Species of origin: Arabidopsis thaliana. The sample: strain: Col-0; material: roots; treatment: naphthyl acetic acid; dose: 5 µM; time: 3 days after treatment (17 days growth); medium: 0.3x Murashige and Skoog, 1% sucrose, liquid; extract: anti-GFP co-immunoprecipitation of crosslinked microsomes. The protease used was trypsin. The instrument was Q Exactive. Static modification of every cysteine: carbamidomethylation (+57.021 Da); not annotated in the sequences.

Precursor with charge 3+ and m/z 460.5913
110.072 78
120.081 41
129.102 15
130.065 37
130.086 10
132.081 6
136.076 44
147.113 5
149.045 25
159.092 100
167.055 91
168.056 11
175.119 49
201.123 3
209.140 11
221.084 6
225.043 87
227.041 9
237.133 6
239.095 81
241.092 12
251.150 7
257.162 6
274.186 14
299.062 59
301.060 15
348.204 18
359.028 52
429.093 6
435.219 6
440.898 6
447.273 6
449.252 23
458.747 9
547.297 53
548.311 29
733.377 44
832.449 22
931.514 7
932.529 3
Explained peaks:
175.119 y1
274.186 y2
547.297 y4
733.377 y5
832.449 y6
931.514 y7
449.252 b4
548.311 b5
257.162 y2-NH3
348.204 int. PIH
447.273 int. PIHV
110.072 imm(H)
159.092 imm(W)
Best hit: TPIHVVWSWVR - near certain
Chemical formula: C67H98N18O14
Calculated mass: 1378.7510 Da
Mass error: +0.8 ppm
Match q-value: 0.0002
Species: Arabidopsis thaliana
Observed mass: 1378.752 Da
Residues whose order the peaks leave open: T1-H4, S8-W9